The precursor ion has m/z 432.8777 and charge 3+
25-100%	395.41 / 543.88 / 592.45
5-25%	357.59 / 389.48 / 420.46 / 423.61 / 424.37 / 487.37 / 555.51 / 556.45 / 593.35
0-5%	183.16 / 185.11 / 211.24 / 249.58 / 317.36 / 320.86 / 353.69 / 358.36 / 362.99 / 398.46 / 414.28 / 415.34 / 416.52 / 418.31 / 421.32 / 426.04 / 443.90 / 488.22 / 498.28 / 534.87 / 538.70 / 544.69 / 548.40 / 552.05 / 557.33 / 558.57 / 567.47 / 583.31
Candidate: LPLSGDSEGHER
Chance of being right: 99%
Next best: none
Mass error: +0.5 ppm
Share of listed intensity explained: 59%
Cleavages seen: 5 of 11
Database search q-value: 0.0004
Source protein: Triple functional domain protein (Trio, Q0KL02)
Precursor neutral mass: 1295.611 Da
Assigned peaks: a2+ (183.16); b2+ (211.24); y11+++ (395.41); y9++ (487.37); y4+ (498.28); y10++ (543.88); b6+ (583.31); y11++ (592.45)

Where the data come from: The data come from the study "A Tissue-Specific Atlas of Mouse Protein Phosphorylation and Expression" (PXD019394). Sample organism: Mus musculus. Sample details: run type: fraction series; material: brain; extract: whole proteome, in-gel tryptic digest; fraction: 2. The peptides come from proteins digested with trypsin. Instrument: LTQ Orbitrap; fragmentation: CID. Fragments were measured at unit resolution, so match them within 0.5 m/z.